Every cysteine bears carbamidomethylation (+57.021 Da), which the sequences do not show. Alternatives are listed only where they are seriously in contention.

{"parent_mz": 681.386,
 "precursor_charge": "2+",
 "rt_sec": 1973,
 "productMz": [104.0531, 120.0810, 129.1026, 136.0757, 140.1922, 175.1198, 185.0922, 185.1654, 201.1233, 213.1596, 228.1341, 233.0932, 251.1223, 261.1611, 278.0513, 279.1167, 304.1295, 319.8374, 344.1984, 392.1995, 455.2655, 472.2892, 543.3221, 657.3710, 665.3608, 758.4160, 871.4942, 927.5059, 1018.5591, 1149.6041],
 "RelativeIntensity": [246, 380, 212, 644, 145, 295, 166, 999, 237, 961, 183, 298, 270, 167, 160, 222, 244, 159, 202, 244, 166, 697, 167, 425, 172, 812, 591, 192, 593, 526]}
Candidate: LVMFLTNAPSIR
Confidence in the match: almost certain
PTMs: none
Chemical formula: C62H104N16O16S
Calculated monoisotopic mass: 1360.7537 Da
Matched intensity: 78%
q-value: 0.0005
Taxon: Anncaliia algerae
Neutral mass: 1360.757 Da
Residues whose order the peaks leave open: L1-V2, P9-I11
Peaks accounted for: 104.0531 = imm(M), 120.0810 = imm(F), 175.1198 = y1, 185.0922 = PS internal, 185.1654 = a2, 201.1233 = SI internal, 213.1596 = b2, 251.1223 = MF-CO internal, 261.1611 = FL internal, 279.1167 = MF internal, 344.1984 = b3, 392.1995 = MFL internal, 455.2655 = y4-NH3, 472.2892 = y4, 543.3221 = y5, 657.3710 = y6, 758.4160 = y7, 871.4942 = y8, 1018.5591 = y9, 1149.6041 = y10

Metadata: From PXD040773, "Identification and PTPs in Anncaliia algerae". Taxon: Anncaliia algerae. Sample details: material: purified polar tubes from germinated spores; extract: sequential extract: 2.5% SDS, then 2.5% SDS with 100 mM DTT. Digestion: trypsin. Instrument: Q Exactive HF; fragmentation: HCD.